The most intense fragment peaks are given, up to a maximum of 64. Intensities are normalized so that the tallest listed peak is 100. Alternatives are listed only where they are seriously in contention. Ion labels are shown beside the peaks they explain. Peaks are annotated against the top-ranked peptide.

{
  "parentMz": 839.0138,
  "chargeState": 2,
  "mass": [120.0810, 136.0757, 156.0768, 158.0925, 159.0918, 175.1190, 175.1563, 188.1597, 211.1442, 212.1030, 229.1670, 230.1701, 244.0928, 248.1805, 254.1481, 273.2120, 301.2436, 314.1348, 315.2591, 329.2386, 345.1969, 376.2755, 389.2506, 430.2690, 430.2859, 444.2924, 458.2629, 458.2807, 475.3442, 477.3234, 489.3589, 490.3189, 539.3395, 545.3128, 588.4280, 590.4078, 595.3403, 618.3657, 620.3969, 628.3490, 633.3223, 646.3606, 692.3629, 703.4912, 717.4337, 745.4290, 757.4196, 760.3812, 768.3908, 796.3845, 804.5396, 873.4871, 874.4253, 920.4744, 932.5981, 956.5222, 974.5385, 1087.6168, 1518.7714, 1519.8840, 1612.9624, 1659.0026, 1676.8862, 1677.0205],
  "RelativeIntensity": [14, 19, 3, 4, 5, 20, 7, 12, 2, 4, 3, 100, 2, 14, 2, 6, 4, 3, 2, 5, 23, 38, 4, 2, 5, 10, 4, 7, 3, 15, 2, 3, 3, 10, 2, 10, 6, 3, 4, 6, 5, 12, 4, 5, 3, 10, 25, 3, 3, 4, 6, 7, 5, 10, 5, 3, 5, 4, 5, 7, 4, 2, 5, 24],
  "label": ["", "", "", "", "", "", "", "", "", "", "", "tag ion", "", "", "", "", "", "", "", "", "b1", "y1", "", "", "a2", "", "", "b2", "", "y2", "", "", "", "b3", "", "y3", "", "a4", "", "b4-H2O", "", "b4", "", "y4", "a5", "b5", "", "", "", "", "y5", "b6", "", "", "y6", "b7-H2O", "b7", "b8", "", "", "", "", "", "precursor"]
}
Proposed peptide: (tmt)-DLSTVQTLLTK(tmt)
Match confidence: 0.99
Backbone bonds with an ion: 10 of 10

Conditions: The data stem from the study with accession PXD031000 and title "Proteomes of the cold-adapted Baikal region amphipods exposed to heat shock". Sample details: organism: Eulimnogammarus verrucosus; material: whole body; mixed conditions: heat shock (24.6 °C, 24 h), control 6 °C before and after exposition, pooled reference. Cleavage enzyme: trypsin. MS/MS acquired on Q Exactive. Multiply charged fragments may be listed at their singly charged m/z, since the data were charge-deconvoluted.